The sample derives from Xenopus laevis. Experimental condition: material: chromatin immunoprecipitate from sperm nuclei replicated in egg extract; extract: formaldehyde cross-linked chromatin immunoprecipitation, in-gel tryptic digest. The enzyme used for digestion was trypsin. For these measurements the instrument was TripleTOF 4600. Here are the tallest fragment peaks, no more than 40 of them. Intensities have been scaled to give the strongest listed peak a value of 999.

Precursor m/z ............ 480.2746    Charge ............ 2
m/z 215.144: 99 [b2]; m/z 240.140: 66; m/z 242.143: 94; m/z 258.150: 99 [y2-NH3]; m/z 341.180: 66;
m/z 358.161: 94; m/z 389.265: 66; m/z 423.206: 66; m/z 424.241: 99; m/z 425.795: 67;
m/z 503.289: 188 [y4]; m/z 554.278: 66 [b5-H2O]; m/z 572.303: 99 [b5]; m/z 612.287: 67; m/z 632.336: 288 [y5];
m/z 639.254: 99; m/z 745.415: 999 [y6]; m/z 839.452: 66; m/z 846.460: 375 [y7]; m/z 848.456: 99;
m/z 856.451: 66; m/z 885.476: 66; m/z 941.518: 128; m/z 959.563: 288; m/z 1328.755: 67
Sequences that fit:
1) LTLEDLQK (confident, 99%)
Modifications: none
Molecular formula: C42H74N10O15
Calculated monoisotopic mass: 958.5335 Da
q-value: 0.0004
Order taken from the database: L6-K8